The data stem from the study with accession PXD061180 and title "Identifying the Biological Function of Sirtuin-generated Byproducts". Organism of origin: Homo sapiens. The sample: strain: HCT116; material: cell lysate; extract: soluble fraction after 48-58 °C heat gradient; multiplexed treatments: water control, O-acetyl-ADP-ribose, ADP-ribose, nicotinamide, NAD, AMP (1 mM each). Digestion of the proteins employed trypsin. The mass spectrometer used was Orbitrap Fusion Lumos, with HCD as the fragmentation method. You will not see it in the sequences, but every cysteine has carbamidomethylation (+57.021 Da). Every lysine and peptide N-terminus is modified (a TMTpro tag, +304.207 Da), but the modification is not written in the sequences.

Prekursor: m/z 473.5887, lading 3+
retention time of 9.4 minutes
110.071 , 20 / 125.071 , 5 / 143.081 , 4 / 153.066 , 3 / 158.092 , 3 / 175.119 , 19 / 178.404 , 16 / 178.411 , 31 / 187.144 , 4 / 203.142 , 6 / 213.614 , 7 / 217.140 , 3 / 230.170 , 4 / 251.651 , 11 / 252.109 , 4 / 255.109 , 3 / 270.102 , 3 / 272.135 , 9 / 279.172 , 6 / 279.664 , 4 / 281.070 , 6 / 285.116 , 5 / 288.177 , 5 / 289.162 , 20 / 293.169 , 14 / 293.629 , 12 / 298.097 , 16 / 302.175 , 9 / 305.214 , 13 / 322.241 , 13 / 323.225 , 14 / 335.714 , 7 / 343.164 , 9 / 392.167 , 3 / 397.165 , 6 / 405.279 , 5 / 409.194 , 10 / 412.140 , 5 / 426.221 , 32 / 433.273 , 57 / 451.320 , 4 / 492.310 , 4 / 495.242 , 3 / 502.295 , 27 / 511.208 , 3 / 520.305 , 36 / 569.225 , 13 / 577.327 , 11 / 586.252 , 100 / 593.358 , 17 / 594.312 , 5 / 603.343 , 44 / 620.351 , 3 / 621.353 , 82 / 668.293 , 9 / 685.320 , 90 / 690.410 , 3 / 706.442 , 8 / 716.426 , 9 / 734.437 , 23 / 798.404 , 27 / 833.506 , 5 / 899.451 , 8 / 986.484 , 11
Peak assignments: 175.119: y1 +R | 289.162: y2 +N | 426.221: y3 +H | 213.614: y3^2+ | 586.252: y4 +C | 293.629: y4^2+ | 685.320: y5 +V | 343.164: y5^2+ | 798.404: y6 +I | 899.451: y7 +T | 986.484: y8 +S | 433.273: b1 +Q | 520.305: b2 +S | 621.353: b3 +T | 734.437: b4 +I | 833.506: b5 +V | 158.092: y1-NH3 | 272.135: y2-NH3 | 409.194: y3-NH3 | 569.225: y4-NH3 | 285.116: y4-NH3^2+ | 668.293: y5-NH3 | 502.295: b2-H2O | 603.343: b3-H2O | 716.426: b4-H2O | 405.279: a1 | 492.310: a2 | 593.358: a3 | 706.442: a4 | 252.109: int. HN | 270.102: int. CH-CO | 298.097: int. CH | 397.165: int. VCH | 412.140: int. CHN | 511.208: int. VCHN | 110.071: imm H | 305.214: whole tag
Match: QSTIVCHNR
Estimated confidence: 99%
Modified residues: only the fixed ones | Calculated monoisotopic mass: 1417.7421 Da | Error: +1.5 ppm | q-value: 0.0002 | Protein: DNA damage-binding protein 1 (DDB1, Q16531) | Measured neutral mass: 1417.744 Da | Order taken from the database: none